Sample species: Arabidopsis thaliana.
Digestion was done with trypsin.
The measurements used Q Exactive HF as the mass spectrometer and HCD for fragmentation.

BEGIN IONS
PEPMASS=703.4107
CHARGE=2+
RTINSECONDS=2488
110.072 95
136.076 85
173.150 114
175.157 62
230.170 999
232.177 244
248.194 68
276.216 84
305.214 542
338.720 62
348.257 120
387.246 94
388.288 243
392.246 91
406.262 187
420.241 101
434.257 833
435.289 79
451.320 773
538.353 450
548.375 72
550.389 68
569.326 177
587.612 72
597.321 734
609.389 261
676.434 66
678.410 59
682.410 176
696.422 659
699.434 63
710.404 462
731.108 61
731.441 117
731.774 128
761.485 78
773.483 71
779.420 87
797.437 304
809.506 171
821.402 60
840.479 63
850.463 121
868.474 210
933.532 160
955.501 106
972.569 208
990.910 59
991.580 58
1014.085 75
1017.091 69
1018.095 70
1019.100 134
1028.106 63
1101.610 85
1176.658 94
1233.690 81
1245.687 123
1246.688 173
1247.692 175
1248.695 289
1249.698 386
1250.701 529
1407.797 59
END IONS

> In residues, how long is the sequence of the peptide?
A total of 7 residues.

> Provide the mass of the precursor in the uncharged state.
Result 1404.807 Da; calc: (m/z − 1.00728) × 2.

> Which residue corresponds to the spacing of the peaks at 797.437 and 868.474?
Delta = 71.037; match: alanine (A) (residue mass 71.037).

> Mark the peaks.
  451.320 y1
  538.353 y2
  609.389 y3
  696.422 y4
  809.506 y5
  972.569 y6
  434.257 b1
  597.321 b2
  710.404 b3
  797.437 b4
  868.474 b5
  955.501 b6
  678.410 y4-H2O
  779.420 b4-H2O
  850.463 b5-H2O
  406.262 a1
  569.326 a2
  682.410 a3
  840.479 a5
  136.076 immonium Y
  305.214 whole tag

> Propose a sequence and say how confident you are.
(tmtpro)-EYISASK(tmtpro)
P(correct): 99%